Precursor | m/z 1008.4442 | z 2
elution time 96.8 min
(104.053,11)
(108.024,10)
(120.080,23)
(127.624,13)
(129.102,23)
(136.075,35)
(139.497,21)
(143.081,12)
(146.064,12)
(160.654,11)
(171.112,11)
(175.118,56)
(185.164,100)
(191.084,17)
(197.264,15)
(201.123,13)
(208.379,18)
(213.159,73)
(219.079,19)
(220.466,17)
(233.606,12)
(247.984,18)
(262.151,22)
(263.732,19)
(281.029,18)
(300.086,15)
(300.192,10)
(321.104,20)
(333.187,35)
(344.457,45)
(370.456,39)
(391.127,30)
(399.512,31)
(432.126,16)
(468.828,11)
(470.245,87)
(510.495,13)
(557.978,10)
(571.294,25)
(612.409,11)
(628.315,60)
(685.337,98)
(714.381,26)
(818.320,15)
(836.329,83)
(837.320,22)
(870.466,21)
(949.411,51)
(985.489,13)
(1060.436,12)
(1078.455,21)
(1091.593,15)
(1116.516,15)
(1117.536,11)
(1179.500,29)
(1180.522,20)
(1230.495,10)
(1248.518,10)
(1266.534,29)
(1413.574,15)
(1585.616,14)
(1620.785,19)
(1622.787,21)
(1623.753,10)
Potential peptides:
1) VLSMGDFSTELC(triox)GGTHASR | 90%
Precursor error: +0.7 ppm
Bonds covered: 14 of 18
From protein: Alanine--tRNA ligase (alaS, Q8X3W8)
Observed mass: 2014.874 Da
Order not shown by the fragments: V1-L2, M4-F7
Peak annotations: 175.118 y1+ | 262.151 y2+ | 333.187 y3+ | 470.245 y4+ | 571.294 y5+ | 628.315 y6+ | 685.337 y7+ | 836.329 y8+ | 949.411 y9+ | 1078.455 y10+ | 1179.500 y11+ | 1266.534 y12+ | 213.159 b2+ | 300.192 b3+ | 818.320 y8-H2O+ | 1060.436 y10-H2O+ | 1248.518 y12-H2O+ | 185.164 a2+ | 191.084 SM-CO internal | 201.123 LS internal | 219.079 SM internal | 391.127 SMGD internal | 104.053 imm. M | 120.080 imm. F

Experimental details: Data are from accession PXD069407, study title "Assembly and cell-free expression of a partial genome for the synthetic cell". Sample details: material: cell-free expression reaction (PURE system); time: 16 h at 37 °C; extract: tryptic digest. The protein sample was treated with trypsin for digestion. Mass spectrometer used: Q Exactive.